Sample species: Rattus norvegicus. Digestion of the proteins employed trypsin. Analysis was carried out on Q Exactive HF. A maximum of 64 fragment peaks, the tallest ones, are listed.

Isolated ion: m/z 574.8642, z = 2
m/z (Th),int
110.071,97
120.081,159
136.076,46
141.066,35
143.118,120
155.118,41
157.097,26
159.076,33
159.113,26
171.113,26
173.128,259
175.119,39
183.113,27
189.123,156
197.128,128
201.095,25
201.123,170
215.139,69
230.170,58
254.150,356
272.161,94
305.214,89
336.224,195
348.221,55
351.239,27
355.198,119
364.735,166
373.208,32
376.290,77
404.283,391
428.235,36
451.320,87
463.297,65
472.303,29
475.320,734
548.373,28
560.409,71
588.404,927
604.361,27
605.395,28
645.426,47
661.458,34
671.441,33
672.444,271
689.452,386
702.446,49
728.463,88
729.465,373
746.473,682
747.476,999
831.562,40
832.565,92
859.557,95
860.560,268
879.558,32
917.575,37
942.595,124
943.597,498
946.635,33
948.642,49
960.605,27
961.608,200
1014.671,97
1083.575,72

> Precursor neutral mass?
M = (m/z − 1.00728) × 2 = 1147.714 Da.

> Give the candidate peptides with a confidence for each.
(tmtpro)-VALTGLTVA - 0.99

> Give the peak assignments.
171.113: y2-H2O
189.123: y2
272.161: y3-H2O
305.214: tag ion
373.208: int. TGLT
376.290: a1
404.283: b1
475.320: b2
560.409: a3
588.404: b3
661.458: a4
671.441: b4-H2O
689.452: b4
728.463: b5-H2O
746.473: b5
831.562: a6
859.557: b6
942.595: b7-H2O
960.605: b7